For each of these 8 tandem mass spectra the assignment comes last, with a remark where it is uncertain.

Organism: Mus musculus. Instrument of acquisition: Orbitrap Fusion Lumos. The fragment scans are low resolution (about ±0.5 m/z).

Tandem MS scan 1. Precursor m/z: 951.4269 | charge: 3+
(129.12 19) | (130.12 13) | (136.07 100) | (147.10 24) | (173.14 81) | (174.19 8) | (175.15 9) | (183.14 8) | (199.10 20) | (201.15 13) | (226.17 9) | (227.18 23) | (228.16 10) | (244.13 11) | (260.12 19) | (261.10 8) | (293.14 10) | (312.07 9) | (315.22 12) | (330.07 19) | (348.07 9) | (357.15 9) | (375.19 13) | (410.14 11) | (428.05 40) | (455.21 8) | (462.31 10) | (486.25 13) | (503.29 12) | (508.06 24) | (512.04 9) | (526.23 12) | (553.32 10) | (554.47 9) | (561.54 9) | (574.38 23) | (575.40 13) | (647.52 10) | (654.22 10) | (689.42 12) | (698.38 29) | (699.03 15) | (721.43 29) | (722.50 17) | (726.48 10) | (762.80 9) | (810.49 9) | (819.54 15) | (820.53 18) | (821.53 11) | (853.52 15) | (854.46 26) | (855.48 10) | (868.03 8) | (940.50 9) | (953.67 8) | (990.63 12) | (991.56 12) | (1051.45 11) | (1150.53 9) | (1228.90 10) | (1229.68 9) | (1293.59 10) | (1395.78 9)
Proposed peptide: no reliable match

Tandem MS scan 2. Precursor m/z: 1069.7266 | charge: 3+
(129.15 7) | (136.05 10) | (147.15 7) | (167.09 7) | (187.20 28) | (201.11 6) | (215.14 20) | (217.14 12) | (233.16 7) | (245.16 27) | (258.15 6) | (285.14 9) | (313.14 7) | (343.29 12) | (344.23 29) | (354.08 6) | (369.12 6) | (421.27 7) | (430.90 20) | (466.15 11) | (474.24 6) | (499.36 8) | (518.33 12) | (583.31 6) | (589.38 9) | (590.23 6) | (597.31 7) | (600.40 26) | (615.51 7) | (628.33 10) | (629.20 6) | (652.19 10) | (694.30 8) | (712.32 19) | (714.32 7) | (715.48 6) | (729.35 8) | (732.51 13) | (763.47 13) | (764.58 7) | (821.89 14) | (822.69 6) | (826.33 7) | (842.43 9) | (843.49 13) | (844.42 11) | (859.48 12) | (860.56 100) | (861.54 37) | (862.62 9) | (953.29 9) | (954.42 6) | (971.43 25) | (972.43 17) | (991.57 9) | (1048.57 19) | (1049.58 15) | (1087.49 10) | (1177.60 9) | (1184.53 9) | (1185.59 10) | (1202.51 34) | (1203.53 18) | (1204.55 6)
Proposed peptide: DEVFHTDQDDPS(ph)S(ph)S(ph)DDEGMPYTRPVK (firm)
Modifications: phosphorylation on S12, phosphorylation on S13 and phosphorylation on S14; Calculated mass: 3206.1502 Da; Order taken from the database: D1-E2, F4-H5, D7-D9, P11-D16, P24-V25
Peak labels:
(129.15 7) y1-H2O+ | (136.05 10) Imm-Y | (147.15 7) y1+ | (167.09 7) ? | (187.20 28) ? | (201.11 6) ? | (215.14 20) ? | (217.14 12) a2+ | (233.16 7) ? | (245.16 27) b2+ | (258.15 6) ? | (285.14 9) ? | (313.14 7) ? | (343.29 12) y3+ | (344.23 29) b3+ | (354.08 6) ? | (369.12 6) ? | (421.27 7) ? | (430.90 20) y7++ | (466.15 11) ? | (474.24 6) ? | (499.36 8) y4+ | (518.33 12) ? | (583.31 6) y5-NH3+ | (589.38 9) y10++ | (590.23 6) ? | (597.31 7) ? | (600.40 26) y5+ | (615.51 7) ? | (628.33 10) b5+ | (629.20 6) ? | (652.19 10) ? | (694.30 8) ? | (712.32 19) ? | (714.32 7) ? | (715.48 6) ? | (729.35 8) b6+ | (732.51 13) ? | (763.47 13) y6+ | (764.58 7) y6+ isotope | (821.89 14) ? | (822.69 6) ? | (826.33 7) ? | (842.43 9) ? | (843.49 13) y7-NH3+ | (844.42 11) ? | (859.48 12) ? | (860.56 100) y7+ | (861.54 37) y7+ isotope | (862.62 9) ? | (953.29 9) ? | (954.42 6) ? | (971.43 25) ? | (972.43 17) ? | (991.57 9) y8+ | (1048.57 19) y9+ | (1049.58 15) y9+ isotope | (1087.49 10) b9+ | (1177.60 9) y10+ | (1184.53 9) b10-H2O+ | (1185.59 10) ? | (1202.51 34) b10+ | (1203.53 18) b10+ isotope | (1204.55 6) ?

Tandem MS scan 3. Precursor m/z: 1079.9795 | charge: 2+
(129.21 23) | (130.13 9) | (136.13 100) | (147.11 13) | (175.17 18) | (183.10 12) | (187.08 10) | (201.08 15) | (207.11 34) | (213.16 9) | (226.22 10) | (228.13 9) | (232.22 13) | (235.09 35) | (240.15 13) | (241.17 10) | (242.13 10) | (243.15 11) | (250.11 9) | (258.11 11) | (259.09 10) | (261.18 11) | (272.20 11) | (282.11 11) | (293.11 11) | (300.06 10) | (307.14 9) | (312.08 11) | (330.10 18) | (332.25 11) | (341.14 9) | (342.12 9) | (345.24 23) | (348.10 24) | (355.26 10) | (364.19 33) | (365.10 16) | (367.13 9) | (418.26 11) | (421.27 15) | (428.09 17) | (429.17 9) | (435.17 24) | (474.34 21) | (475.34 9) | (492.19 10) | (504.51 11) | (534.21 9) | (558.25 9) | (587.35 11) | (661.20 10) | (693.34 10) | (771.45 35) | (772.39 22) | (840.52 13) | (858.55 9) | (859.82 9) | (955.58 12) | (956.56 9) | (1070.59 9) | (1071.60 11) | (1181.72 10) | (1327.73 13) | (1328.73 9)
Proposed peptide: AYEAVSIEQDDS(ph)PSLELGR (good)
Modifications: phosphorylation on S12; Calculated mass: 2157.9467 Da; Order taken from the database: A1-Y2, S6-S12, P13-S14
Peak labels:
(129.21 23) ? | (130.13 9) ? | (136.13 100) Imm-Y | (147.11 13) ? | (175.17 18) y1+ | (183.10 12) ? | (187.08 10) ? | (201.08 15) ? | (207.11 34) a2+ | (213.16 9) ? | (226.22 10) ? | (228.13 9) ? | (232.22 13) y2+ | (235.09 35) b2+ | (240.15 13) ? | (241.17 10) ? | (242.13 10) ? | (243.15 11) ? | (250.11 9) ? | (258.11 11) ? | (259.09 10) ? | (261.18 11) ? | (272.20 11) ? | (282.11 11) ? | (293.11 11) ? | (300.06 10) ? | (307.14 9) ? | (312.08 11) ? | (330.10 18) ? | (332.25 11) ? | (341.14 9) ? | (342.12 9) ? | (345.24 23) y3+ | (348.10 24) ? | (355.26 10) ? | (364.19 33) b3+ | (365.10 16) ? | (367.13 9) ? | (418.26 11) ? | (421.27 15) ? | (428.09 17) ? | (429.17 9) ? | (435.17 24) b4+ | (474.34 21) y4+ | (475.34 9) y4+ isotope | (492.19 10) ? | (504.51 11) ? | (534.21 9) b5+ | (558.25 9) ? | (587.35 11) y5+ | (661.20 10) ? | (693.34 10) ? | (771.45 35) y7+ | (772.39 22) y7+ isotope | (840.52 13) y8-H3PO4+ | (858.55 9) ? | (859.82 9) ? | (955.58 12) y9-H3PO4+ | (956.56 9) y9-H3PO4+ isotope | (1070.59 9) y10-H3PO4+ | (1071.60 11) ? | (1181.72 10) ? | (1327.73 13) y12-H3PO4+ | (1328.73 9) y12-H3PO4+ isotope

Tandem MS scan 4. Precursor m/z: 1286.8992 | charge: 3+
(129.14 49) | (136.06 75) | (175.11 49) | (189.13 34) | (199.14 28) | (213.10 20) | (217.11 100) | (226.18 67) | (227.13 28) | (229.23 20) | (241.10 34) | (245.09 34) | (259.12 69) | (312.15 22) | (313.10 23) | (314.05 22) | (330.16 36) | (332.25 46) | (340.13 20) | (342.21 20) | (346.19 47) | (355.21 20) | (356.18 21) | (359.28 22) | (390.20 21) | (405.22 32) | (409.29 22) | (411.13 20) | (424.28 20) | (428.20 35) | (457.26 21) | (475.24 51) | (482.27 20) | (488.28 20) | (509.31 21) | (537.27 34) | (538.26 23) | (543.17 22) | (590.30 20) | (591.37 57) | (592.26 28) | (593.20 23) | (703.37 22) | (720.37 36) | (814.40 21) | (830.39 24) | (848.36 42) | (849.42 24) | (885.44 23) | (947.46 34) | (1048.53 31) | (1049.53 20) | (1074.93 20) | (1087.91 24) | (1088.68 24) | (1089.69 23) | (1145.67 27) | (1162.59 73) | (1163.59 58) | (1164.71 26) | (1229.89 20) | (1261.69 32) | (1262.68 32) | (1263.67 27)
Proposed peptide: unidentified

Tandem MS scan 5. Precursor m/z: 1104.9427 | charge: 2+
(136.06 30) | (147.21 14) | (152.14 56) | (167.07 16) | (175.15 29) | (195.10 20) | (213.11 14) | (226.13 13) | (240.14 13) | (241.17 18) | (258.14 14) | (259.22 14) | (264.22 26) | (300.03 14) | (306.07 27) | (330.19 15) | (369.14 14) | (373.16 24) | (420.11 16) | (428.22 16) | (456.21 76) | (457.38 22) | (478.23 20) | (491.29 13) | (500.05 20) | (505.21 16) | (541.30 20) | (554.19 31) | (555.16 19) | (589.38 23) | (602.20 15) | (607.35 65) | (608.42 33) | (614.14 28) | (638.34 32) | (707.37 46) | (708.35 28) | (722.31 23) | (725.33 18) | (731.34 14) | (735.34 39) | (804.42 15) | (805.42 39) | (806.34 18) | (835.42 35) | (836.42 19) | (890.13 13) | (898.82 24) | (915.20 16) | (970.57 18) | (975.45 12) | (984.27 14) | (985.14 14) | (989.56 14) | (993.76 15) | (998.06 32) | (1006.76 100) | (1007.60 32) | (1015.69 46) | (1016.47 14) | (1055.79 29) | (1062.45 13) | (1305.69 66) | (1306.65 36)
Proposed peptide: no reliable match

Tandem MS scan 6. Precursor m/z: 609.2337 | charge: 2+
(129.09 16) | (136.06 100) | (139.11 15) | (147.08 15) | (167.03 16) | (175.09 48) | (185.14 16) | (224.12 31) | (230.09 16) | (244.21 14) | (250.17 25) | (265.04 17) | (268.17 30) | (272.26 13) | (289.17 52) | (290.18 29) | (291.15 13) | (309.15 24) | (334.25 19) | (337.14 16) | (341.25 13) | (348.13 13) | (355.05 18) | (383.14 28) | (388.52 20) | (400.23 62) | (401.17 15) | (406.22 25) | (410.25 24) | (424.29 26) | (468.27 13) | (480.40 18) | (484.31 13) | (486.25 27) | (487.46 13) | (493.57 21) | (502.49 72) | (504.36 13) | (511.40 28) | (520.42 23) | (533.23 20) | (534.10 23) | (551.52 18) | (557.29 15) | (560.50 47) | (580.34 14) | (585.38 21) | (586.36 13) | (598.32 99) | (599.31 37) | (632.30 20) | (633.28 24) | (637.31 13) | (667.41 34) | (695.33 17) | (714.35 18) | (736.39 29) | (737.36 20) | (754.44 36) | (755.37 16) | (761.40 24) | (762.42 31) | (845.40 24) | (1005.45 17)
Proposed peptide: S(ph)PTSS(ph)PTPQR (fair) or SPT(ph)SS(ph)PTPQR (speculative)
The fragments leave the site open.
Peak labels, taking the likeliest candidate:
(129.09 16) ? | (136.06 100) ? | (139.11 15) ? | (147.08 15) ? | (167.03 16) b2-H3PO4+ | (175.09 48) y1+ | (185.14 16) ? | (224.12 31) ? | (230.09 16) ? | (244.21 14) ? | (250.17 25) ? | (265.04 17) b2+ | (268.17 30) b3-H3PO4+ | (272.26 13) ? | (289.17 52) ? | (290.18 29) ? | (291.15 13) ? | (309.15 24) ? | (334.25 19) ? | (337.14 16) ? | (341.25 13) ? | (348.13 13) b3-H2O+ | (355.05 18) b4-H3PO4+ | (383.14 28) y6++ or y3-NH3+ | (388.52 20) ? | (400.23 62) y3+ | (401.17 15) y3+ isotope | (406.22 25) ? | (410.25 24) ? | (424.29 26) ? | (468.27 13) ? | (480.40 18) ? | (484.31 13) y4-NH3+ | (486.25 27) ? | (487.46 13) ? | (493.57 21) ? | (502.49 72) ? | (504.36 13) ? | (511.40 28) ? | (520.42 23) ? | (533.23 20) ? | (534.10 23) ? | (551.52 18) ? | (557.29 15) ? | (560.50 47) precursor-H3PO4++ | (580.34 14) y5-H2O+ | (585.38 21) ? | (586.36 13) ? | (598.32 99) y5+ | (599.31 37) y5+ isotope | (632.30 20) ? | (633.28 24) ? | (637.31 13) ? | (667.41 34) y6-H3PO4+ | (695.33 17) ? | (714.35 18) ? | (736.39 29) ? | (737.36 20) ? | (754.44 36) y7-H3PO4+ | (755.37 16) y7-H3PO4+ isotope | (761.40 24) ? | (762.42 31) ? | (845.40 24) ? | (1005.45 17) ?

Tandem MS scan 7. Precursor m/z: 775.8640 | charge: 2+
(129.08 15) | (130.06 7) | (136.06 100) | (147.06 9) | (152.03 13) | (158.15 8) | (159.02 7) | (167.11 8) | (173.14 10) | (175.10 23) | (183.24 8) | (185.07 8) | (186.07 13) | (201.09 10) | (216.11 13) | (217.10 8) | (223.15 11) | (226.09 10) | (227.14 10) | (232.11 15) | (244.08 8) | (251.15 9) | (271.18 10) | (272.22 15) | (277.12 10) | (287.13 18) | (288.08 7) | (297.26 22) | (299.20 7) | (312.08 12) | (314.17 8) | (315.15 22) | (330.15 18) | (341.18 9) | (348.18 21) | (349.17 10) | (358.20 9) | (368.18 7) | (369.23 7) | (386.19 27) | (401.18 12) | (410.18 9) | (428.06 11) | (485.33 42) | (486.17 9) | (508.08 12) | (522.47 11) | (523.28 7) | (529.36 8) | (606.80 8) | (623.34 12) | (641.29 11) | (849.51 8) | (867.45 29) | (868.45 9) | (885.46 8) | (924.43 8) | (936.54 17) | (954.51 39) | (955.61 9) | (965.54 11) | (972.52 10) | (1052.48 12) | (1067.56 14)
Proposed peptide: VTNAISPESS(ph)PGVGR (fair) or VTNAISPES(ph)SPGVGR (speculative)
The fragments leave the site open.
Peak labels, taking the likeliest candidate:
(129.08 15) ? | (130.06 7) ? | (136.06 100) ? | (147.06 9) ? | (152.03 13) ? | (158.15 8) y1-NH3+ | (159.02 7) ? | (167.11 8) ? | (173.14 10) a2+ | (175.10 23) y1+ | (183.24 8) ? | (185.07 8) ? | (186.07 13) ? | (201.09 10) b2+ | (216.11 13) ? | (217.10 8) ? | (223.15 11) ? | (226.09 10) ? | (227.14 10) ? | (232.11 15) y2+ | (244.08 8) ? | (251.15 9) ? | (271.18 10) ? | (272.22 15) ? | (277.12 10) ? | (287.13 18) a3+ | (288.08 7) ? | (297.26 22) ? | (299.20 7) ? | (312.08 12) ? | (314.17 8) y3-NH3+ | (315.15 22) b3+ | (330.15 18) ? | (341.18 9) ? | (348.18 21) ? | (349.17 10) ? | (358.20 9) a4+ | (368.18 7) b4-H2O+ | (369.23 7) b4-NH3+ | (386.19 27) b4+ | (401.18 12) ? | (410.18 9) ? | (428.06 11) ? | (485.33 42) y5+ | (486.17 9) y5+ isotope | (508.08 12) ? | (522.47 11) ? | (523.28 7) ? | (529.36 8) ? | (606.80 8) ? | (623.34 12) ? | (641.29 11) y7-H3PO4+ | (849.51 8) ? | (867.45 29) y9-H3PO4+ | (868.45 9) ? | (885.46 8) ? | (924.43 8) ? | (936.54 17) ? | (954.51 39) y10-H3PO4+ | (955.61 9) y10-H3PO4+ isotope | (965.54 11) y9+ | (972.52 10) ? | (1052.48 12) y10+ | (1067.56 14) y11-H3PO4+

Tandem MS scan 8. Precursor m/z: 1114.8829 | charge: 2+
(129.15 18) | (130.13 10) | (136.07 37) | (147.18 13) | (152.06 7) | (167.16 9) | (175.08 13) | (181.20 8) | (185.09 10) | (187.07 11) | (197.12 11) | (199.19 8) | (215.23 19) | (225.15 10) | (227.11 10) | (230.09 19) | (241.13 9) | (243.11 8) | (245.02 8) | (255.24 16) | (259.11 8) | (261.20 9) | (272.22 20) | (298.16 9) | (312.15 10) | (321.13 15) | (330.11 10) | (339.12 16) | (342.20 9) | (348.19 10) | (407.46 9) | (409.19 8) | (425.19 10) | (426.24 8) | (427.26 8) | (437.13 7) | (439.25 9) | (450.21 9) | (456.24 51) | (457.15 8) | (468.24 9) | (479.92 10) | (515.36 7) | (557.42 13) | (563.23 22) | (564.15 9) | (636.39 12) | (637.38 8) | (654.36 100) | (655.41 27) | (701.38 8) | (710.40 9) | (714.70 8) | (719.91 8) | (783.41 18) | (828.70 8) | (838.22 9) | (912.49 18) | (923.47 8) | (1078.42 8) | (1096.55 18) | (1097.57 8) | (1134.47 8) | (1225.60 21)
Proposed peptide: no peptide assigned